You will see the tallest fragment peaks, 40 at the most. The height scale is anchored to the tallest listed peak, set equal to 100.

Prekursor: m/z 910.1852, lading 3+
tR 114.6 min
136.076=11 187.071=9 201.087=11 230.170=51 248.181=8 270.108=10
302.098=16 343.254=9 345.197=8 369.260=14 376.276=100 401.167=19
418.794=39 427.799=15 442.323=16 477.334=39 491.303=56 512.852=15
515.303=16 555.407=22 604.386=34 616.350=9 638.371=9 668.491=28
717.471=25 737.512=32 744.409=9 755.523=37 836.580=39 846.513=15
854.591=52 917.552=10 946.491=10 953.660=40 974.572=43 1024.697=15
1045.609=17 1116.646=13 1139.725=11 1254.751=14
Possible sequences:
- [+229.1629]-LVLLSVVADDAESAAAGAELLDK[+229.1629] (confident, 99%)
PTMs: a TMT 6/10/11-plex tag on the N-terminus and a TMT 6/10/11-plex tag on K23 | Chemical formula: C115[13C]8H208N26[15N]2O40 | Error: +1.0 ppm | Bonds covered: 19 of 22 | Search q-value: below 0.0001 | Protein's organism: Synechococcus elongatus | Measured neutral mass: 2727.534 Da
What each peak is: AD internal 187.07, AE internal 201.09, cleaved tag 230.17, ADD internal 302.10, b1 343.25, y1 376.28, VADD internal 401.17, b2 442.32, y2 491.30, b3 555.41, y3 604.39, b4 668.49, y4 717.47, b5-H2O 737.51, b5 755.52, b6-H2O 836.58, y5 846.51, b6 854.59, y6 917.55, b7 953.66, y7 974.57, b8 1024.70, y8 1045.61, y9 1116.65, b9 1139.73, b10 1254.75

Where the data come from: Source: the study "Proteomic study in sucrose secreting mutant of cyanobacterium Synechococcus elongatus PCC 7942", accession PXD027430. The material is from Synechococcus elongatus PCC 7942 = FACHB-805. Experimental condition: strain: PCC 7942. Protease for the digest: trypsin. These spectra were measured on Q Exactive HF.